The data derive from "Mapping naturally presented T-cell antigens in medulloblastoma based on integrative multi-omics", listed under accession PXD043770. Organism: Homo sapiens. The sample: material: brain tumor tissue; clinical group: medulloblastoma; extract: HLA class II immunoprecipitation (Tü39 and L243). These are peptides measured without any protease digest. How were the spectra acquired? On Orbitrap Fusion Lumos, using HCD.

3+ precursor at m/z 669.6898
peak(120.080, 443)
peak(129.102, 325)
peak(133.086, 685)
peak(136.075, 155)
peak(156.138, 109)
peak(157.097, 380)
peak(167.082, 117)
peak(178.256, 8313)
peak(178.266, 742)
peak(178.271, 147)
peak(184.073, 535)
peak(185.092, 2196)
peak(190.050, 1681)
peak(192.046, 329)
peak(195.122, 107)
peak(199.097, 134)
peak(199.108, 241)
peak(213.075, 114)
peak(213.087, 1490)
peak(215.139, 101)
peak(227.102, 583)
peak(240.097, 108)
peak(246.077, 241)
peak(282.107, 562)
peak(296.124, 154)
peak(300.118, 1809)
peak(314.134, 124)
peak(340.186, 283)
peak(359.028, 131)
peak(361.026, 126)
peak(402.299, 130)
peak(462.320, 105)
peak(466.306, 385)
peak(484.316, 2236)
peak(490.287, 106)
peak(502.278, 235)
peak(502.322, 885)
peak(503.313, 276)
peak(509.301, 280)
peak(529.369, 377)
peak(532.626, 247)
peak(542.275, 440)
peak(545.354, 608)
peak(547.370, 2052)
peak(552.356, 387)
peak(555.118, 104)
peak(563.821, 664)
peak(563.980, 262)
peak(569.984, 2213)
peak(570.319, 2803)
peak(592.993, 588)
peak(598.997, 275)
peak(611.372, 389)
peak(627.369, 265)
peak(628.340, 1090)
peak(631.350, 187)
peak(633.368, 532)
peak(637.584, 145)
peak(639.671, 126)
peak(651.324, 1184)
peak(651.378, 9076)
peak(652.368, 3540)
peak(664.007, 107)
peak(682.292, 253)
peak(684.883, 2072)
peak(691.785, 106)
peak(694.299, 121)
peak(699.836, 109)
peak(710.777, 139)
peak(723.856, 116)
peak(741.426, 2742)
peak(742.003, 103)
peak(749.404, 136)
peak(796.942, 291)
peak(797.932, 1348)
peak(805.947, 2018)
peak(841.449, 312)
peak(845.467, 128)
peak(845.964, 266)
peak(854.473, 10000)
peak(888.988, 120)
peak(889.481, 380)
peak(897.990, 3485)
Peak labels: 490.287 is y8++ | 563.821 is y9++ | 628.340 is y10++ | 684.883 is y11++ | 741.426 is y12++ | 805.947 is y13++ | 854.473 is y14++ | 569.984 is y14+++ | 897.990 is y15++ | 598.997 is y15+++ | 631.350 is y16+++ | 213.087 is b2 | 300.118 is b3 | 796.942 is y13-H2O++ | 845.467 is y14-H2O++ | 845.964 is y14-NH3++ | 888.988 is y15-H2O++ | 889.481 is y15-NH3++ | 282.107 is b3-H2O | 185.092 is a2 | 664.007 is prec-NH3+++ | 296.124 is int SPE-H2O | 314.134 is int SPE | 340.186 is int PEL | 120.080 is imm F | 136.075 is imm Y | 570.319 is y14+++ iso1
Call: DPSPELLEFTSARYIRL (99%)
Mods: none
Molecular formula: C91H143N23O28
Precursor mass error: +0.1 ppm
Explained intensity: 46%
Bond coverage: 9 of 16
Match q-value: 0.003
Stretches of unproven order: T10-L17